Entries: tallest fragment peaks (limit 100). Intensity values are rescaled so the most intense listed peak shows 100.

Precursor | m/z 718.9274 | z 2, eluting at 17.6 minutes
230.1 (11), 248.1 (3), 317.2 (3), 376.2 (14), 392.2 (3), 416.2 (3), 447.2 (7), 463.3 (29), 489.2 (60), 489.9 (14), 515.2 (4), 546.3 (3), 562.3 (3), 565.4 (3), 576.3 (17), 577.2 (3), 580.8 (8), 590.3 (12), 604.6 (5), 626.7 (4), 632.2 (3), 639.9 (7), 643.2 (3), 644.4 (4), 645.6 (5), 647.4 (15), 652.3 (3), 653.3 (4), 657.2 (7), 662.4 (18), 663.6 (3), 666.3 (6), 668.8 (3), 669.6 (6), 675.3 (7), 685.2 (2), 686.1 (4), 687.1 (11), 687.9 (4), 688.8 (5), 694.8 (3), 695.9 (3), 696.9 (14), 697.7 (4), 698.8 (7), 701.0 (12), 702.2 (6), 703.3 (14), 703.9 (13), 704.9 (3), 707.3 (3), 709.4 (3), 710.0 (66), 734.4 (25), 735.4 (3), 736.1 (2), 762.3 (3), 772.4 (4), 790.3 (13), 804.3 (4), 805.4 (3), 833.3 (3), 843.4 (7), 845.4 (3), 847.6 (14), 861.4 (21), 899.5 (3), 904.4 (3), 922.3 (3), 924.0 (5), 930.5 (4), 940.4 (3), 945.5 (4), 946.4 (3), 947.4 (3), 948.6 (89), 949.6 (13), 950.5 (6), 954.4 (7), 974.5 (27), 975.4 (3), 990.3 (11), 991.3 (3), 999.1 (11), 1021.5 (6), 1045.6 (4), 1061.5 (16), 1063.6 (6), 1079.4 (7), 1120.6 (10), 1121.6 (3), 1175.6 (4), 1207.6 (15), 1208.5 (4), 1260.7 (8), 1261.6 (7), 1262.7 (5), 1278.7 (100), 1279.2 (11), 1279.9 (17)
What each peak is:
  317.2 b1
  376.2 y1
  463.3 y2
  489.2 b3
  562.3 a4
  576.3 y3
  577.2 y3 M+1
  590.3 b4
  647.4 y4
  703.3 b5
  710.0 precursor-H2O++
  734.4 y5
  735.4 y5 M+1
  772.4 b6-H2O
  790.3 b6
  843.4 b7-H2O
  847.6 y6
  861.4 b7
  930.5 y7-H2O
  948.6 y7
  949.6 y7 M+1
  974.5 b8
  975.4 b8 M+1
  1045.6 y8-H2O
  1061.5 b9
  1063.6 y8
  1120.6 y9
  1121.6 y9 M+1
Peptide call: [TMT6plex]-SGDTLSAISK[TMT6plex]
How sure: firm
Modified residues: a TMT 6/10/11-plex tag on the N-terminus and a TMT 6/10/11-plex tag on K10 | Precursor mass error: +8.0 ppm | Bond coverage: 9 of 9 | Organism: Escherichia coli | Measured neutral mass: 1435.840 Da | Residues the ladder does not order: none

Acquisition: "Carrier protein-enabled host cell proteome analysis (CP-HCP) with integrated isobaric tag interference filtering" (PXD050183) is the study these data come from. The specimen is from Escherichia coli. Sample conditions: strain: DH5-alpha; material: cell lysate digest; medium: LB broth. Proteolytic enzyme: trypsin. Setup: Orbitrap Fusion, CID. Low-resolution MS/MS; allow 0.5 m/z on fragment masses.